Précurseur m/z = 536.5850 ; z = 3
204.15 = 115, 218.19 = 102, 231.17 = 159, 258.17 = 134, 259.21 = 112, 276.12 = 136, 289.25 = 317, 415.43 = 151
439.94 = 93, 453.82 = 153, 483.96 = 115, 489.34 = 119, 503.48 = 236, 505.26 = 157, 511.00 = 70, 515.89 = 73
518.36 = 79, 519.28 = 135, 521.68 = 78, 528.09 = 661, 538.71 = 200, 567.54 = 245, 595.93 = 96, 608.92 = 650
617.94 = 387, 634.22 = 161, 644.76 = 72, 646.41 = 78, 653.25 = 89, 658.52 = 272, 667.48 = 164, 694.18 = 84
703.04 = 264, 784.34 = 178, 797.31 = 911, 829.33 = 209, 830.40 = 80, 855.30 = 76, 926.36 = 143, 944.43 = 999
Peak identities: 204.15 y2, 258.17 b3, 453.82 b9^2, 503.48 b10^2, 538.71 b11^2, 567.54 b12^2, 608.92 b13-H2O^2, 617.94 b13^2, 658.52 b14-H2O^2, 667.48 b14^2, 703.04 b15^2
Leading candidate: GEATDHGTHVAGTVAAN (prob. 99%)
PTMs: none | Theoretical neutral mass: 1606.7336 Da | Backbone bonds with an ion: 8 of 16 | Organism: Bacillus subtilis | Order not shown by the fragments: G1-A3, T4-H9, A16-N17

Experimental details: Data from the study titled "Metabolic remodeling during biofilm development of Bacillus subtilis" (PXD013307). This one is from Bacillus subtilis subsp. subtilis NCIB 3610 = ATCC 6051 = DSM 10. Conditions of this sample: strain: NCIB 3610; material: pellicle biofilm cells; time: 32 h. Proteolysis: trypsin. Fragmentation method: HCD. MS2 resolution: low (0.5 m/z tolerance).